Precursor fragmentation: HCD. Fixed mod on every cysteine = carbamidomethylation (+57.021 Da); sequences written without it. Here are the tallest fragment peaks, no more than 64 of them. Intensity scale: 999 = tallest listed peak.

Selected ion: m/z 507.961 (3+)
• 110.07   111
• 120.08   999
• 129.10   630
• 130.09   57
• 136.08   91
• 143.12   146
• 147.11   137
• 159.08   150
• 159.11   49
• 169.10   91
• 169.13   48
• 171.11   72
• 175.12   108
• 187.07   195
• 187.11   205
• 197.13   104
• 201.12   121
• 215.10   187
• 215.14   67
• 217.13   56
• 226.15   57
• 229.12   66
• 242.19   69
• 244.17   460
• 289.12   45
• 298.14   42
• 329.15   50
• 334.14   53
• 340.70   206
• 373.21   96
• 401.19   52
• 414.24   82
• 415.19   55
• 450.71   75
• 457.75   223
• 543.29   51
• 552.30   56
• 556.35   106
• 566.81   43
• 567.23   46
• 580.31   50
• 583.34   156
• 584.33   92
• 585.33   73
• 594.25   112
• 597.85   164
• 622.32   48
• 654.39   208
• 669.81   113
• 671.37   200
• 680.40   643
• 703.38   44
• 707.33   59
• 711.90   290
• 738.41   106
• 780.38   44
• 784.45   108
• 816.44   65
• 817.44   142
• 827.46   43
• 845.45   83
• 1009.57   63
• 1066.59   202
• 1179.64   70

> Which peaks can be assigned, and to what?
129.10,y1-H2O
130.09,y1-NH3
147.11,y1
187.11,a2
215.10,b2
226.15,y2-H2O
244.17,y2
329.15,internal DVN
414.24,internal DLKG
556.35,y5
597.85,y11²⁺
654.39,y12²⁺
671.37,y6
703.38,y13-NH3²⁺
711.90,y13²⁺
738.41,b7
784.45,y7
1009.57,y9
1066.59,y10
1179.64,b11

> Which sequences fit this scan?
VDLKGPQIDVNVPK, very strong

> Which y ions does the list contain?
y1, y2, y5, y6, y7, y9, y10, y11, y12 and y13.

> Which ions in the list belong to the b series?
b2, b7 and b11.

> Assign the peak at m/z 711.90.
Ion y13²⁺ is the peak at m/z 711.90: the last 13 residues (DLKGPQIDVNVPK), charge 2+.

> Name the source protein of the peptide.
Protein AHNAK2 (AHNAK2, Q8IVF2), residues 4394 to 4407.